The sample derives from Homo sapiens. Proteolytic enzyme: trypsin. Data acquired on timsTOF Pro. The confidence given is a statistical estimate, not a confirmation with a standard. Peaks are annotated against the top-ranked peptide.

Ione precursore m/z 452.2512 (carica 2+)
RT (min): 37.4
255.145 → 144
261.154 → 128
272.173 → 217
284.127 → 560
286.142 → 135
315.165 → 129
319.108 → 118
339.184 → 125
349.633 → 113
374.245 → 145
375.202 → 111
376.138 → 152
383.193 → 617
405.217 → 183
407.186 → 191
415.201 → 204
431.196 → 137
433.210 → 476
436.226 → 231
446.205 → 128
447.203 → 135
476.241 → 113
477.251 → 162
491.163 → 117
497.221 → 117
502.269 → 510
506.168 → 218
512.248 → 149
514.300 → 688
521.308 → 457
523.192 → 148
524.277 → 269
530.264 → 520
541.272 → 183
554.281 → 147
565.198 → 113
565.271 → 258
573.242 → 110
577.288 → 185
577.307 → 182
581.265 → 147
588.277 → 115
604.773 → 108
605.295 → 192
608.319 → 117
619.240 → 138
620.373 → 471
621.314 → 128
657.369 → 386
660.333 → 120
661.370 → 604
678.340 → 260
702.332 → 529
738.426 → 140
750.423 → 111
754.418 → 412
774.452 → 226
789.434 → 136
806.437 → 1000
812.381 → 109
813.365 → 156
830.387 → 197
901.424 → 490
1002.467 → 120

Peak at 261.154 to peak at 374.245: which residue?
They sit 113.091 apart, and that matches leucine or isoleucine (L/I) (residue mass 113.084).

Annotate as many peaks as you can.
[(261.154, "y2 +NK"), (374.245, "y3 +I"), (521.308, "y4 +F"), (620.373, "y5 +V"), (806.437, "y7 +GE"), (284.127, "b3 +PGE"), (383.193, "b4 +V"), (530.264, "b5 +F"), (512.248, "b5-H2O"), (502.269, "a5"), (286.142, "int GEV"), (375.202, "int FIN"), (433.210, "int GEVF")]

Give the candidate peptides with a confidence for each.
PGEVFINK - 98%

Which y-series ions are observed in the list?
y2, y3, y4, y5 and y7.